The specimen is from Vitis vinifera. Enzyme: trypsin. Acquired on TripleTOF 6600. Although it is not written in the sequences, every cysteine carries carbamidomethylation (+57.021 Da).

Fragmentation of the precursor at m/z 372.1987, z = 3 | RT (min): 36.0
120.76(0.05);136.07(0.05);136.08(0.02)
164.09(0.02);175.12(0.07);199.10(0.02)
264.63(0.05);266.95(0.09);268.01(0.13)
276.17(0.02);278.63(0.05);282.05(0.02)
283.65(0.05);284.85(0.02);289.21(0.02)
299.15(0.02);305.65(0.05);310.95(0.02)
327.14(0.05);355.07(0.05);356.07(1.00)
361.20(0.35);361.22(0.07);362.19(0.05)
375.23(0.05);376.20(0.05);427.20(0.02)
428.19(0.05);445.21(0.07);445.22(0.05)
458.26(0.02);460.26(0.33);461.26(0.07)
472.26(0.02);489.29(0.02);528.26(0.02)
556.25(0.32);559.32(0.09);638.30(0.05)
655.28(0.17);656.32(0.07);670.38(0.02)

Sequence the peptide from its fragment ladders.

The uncharged mass of the precursor at m/z 372.1987 (3+) is 1113.574 Da.

y fragments, read from the C-terminus, starting with one water and one proton (19.018):
y1 175.12: +156.10 = R
y2 361.20: +186.08 = W
y3 460.26: +99.06 = V
y4 559.32: +99.06 = V
End of the y ladder to MH+: 555.26 = a gap, left open

b ladder, read from the N-terminal end, beginning with a proton (1.007):
b1 164.09: +163.08 = maybe Y
b2 327.14: +163.05 = Y
b3 428.19: +101.05 = T
b4 556.25: +128.06 = Q

From these steps alone: [gap 163.08]YTQVVWR.

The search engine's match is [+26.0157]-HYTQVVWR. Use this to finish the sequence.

163.08 Da is [+26.0157]-H, whose residues add up to 163.075.
Its calculated mass is 1113.572 Da, and the precursor gives 1113.574.

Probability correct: 85%
Peaks accounted for: y2 (361.20), y3 (460.26), b4 (556.25), y4 (559.32), y1 (175.12), imm(Y) (136.07), b4^2+ (278.63), b2 (327.14), b3 (428.19), b5-17 (638.30), a1 (136.08), b1 (164.09), a2 (299.15), a4 (528.26), y5-17 (670.38)